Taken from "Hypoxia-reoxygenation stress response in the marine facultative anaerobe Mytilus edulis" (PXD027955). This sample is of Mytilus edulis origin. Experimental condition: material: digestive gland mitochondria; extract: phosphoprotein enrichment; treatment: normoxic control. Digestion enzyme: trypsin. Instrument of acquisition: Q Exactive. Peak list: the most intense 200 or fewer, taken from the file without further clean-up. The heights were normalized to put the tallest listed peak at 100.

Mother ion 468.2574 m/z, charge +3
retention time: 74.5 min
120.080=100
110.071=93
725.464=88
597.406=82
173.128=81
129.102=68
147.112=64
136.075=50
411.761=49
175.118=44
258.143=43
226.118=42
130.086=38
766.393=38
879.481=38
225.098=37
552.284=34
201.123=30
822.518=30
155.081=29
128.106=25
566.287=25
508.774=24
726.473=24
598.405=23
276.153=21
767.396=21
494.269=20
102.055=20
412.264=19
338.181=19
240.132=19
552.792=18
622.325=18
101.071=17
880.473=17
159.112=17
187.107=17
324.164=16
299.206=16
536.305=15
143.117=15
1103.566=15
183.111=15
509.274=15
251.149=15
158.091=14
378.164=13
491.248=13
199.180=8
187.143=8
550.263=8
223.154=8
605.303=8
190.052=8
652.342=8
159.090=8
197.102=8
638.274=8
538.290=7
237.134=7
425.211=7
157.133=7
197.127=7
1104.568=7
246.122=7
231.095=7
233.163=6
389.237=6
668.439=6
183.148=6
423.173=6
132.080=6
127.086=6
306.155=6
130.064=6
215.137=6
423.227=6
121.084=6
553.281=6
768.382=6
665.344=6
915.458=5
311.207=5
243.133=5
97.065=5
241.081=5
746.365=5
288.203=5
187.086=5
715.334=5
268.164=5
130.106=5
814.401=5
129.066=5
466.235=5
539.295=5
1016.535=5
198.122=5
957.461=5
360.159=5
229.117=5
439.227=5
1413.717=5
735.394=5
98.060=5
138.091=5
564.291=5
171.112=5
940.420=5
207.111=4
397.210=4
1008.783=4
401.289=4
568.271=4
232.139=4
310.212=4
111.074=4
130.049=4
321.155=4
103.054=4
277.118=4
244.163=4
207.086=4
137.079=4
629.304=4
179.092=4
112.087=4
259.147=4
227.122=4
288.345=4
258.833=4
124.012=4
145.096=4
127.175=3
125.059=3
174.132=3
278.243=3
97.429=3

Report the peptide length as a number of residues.
Residues: 12.

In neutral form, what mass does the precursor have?
From (m/z − 1.00728) × 3 we get 1401.750 Da.

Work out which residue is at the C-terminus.
That is lysine (K).

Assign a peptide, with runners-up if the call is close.
VTVSHITEFIEK 99%

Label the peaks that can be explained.
147.112: y1 +K
276.153: y2 +E
389.237: y3 +I
536.305: y4 +F
665.344: y5 +E
766.393: y6 +T
879.481: y7 +I
1016.535: y8 +H
508.774: y8++
1103.566: y9 +S
552.284: y9++
652.342: y11++ +TV
201.123: b2 +VT
129.102: y1-H2O
130.086: y1-NH3
258.143: y2-H2O
183.111: b2-H2O
173.128: a2
306.155: int VSH-H2O
324.164: int VSH
338.181: int SHI
378.164: int TEF
425.211: int TVSH
439.227: int SHIT
491.248: int ITEF
102.055: Imm-E
110.071: Imm-H
120.080: Imm-F
111.074: Imm-H M+1
121.084: Imm-F M+1
174.132: a2 M+1
259.147: y2-H2O M+1
509.274: y8++ M+1
767.396: y6 M+1
1104.568: y9 M+1